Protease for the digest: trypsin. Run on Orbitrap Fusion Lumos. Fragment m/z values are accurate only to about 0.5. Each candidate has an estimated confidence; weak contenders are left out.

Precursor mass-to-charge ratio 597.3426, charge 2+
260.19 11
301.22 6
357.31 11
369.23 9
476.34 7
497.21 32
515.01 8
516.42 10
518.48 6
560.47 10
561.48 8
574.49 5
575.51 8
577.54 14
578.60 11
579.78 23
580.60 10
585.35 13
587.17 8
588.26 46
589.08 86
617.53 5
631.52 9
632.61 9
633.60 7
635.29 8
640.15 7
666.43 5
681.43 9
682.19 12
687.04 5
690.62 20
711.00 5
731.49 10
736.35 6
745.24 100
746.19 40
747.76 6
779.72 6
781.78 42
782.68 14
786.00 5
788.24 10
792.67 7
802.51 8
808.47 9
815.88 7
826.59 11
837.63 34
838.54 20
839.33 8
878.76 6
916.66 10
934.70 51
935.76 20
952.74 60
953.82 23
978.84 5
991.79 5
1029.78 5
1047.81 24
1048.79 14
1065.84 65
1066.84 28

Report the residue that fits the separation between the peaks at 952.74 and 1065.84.
Between the peaks lies a gap of 113.10, matching leucine or isoleucine (L/I), for which the residue mass is 113.08.

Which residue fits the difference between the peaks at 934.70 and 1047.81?
Gap 113.11: leucine or isoleucine (L/I), residue mass 113.08.

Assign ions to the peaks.
mz,ion
357.31,b3
560.47,y5-NH3
577.54,y5
588.26,precursor-H2O++
617.53,b5
690.62,y6
837.63,y7
838.54,y7 isotope
916.66,b8-H2O
934.70,b8
935.76,b8 isotope
952.74,y8
953.82,y8 isotope
1029.78,b9-H2O
1047.81,b9
1065.84,y9
1066.84,y9 isotope

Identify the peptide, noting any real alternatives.
KLDFLTSELK
P(correct): 99%

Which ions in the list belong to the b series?
b3, b5, b8 and b9.

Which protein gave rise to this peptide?
phosphoenolpyruvate carboxylase (SELMODRAFT_443218, D8RZK7), residues 556 to 565.

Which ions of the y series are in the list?
y5, y6, y7, y8 and y9.

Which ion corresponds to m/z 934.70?
Ion b8 is the peak at m/z 934.70: the first 8 residues (KLDFLTSE), charge 1+.